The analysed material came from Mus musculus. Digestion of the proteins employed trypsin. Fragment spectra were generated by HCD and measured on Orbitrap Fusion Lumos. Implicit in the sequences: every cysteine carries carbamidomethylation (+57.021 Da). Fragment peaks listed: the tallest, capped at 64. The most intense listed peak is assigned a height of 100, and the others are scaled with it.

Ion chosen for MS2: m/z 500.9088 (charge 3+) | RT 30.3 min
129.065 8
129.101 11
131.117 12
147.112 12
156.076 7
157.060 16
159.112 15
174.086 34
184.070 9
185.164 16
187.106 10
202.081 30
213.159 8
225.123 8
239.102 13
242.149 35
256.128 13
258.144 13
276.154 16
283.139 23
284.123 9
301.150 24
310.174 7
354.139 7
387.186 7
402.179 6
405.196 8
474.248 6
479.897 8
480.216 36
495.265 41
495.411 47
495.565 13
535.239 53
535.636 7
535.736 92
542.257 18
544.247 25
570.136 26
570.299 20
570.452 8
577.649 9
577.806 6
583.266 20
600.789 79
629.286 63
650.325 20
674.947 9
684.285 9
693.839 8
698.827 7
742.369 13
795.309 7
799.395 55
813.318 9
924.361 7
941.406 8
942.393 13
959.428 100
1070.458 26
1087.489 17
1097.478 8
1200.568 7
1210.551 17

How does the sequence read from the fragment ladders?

The precursor appears at m/z 500.9088 with charge 3+; its neutral mass is 1499.705 Da.

y series (read from the C-terminus; start 19.018, water plus a proton):
y1 147.112: +128.094 = K
y2 276.154: +129.042 = E
y3 405.196: +129.042 = E
y4 542.257: +137.061 = H
y5 629.286: +87.029 = S
y6 742.369: +113.083 = L/I
y7 799.395: +57.026 = G
y8 959.428: +160.033 = C(+57.02)
y9 1087.489: +128.061 = Q
y10 1200.568: +113.079 = L/I
How far from the last y ion to MH+? 300.14 = an unresolved gap

b ladder as read from the N-terminus, with a proton (1.007) as the base:
b2 202.081: +201.074 = a gap that may be N + S (this step gives no order)
b3 301.150: +99.069 = V

Together the steps give <201.074>VLQCGLSHEEK, with each open stretch written as its mass. Any L could be I.

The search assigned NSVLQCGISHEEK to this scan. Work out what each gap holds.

Gap 201.074 -> NS (201.075)
Total: 1499.704 Da calculated, 1499.705 Da from the precursor.

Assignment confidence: 0.99
Marked peaks:
y8	959.428
y9-17^2+	535.736
y10^2+	600.789
y5	629.286
y7	799.395
y9-18^2+	535.239
y8^2+	480.216
int(LQ)	242.149
a2	174.086
b2	202.081
y9-17	1070.458
y9^2+	544.247
b3	301.150
b3-18	283.139
y11^2+	650.325
y4	542.257
y9	1087.489
y2	276.154
int(VL-28)	185.164
int(SV-28)	159.112
y2-18	258.144
y8-17	942.393
y6	742.369
y1	147.112
y1-18	129.101
int(SV)	187.106
b3-17	284.123
b2-18	184.070
y3	405.196
y12^2+	693.839
y8-18	941.406
int(VL)	213.159
y10	1200.568
y3-18	387.186
int(SHE)	354.139
int(LQC)	402.179